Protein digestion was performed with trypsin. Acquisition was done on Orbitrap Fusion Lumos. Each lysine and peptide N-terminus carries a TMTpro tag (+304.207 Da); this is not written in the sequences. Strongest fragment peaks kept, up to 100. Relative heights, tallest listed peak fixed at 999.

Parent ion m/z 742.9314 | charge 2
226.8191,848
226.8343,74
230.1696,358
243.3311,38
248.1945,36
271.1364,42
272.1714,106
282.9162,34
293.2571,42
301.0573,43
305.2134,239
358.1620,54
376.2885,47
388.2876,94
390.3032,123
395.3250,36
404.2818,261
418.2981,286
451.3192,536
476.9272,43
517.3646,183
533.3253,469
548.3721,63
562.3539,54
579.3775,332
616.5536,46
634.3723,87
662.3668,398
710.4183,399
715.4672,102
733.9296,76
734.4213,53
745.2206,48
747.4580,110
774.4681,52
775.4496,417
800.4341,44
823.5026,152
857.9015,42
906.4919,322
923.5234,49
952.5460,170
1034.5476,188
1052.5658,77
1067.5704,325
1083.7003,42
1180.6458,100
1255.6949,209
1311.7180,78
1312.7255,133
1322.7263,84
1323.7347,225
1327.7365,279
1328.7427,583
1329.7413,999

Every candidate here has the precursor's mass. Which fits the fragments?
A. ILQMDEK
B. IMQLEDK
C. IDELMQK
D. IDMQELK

Pick C, IDELMQK. The b and y ions that match come to 4 for A, 4 for B, 12 for C and 6 for D.

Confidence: 98%
Assignments: 451.3192 [y1+] | 579.3775 [y2+] | 710.4183 [y3+] | 823.5026 [y4+] | 952.5460 [y5+] | 1067.5704 [y6+] | 418.2981 [b1+] | 533.3253 [b2+] | 662.3668 [b3+] | 775.4496 [b4+] | 906.4919 [b5+] | 1034.5476 [b6+] | 562.3539 [y2-NH3+] | 390.3032 [a1+] | 634.3723 [a3+] | 747.4580 [a4+] | 733.9296 [precursor-H2O++] | 734.4213 [precursor-NH3++] | 358.1620 [int(DEL)] | 305.2134 [cleaved tag]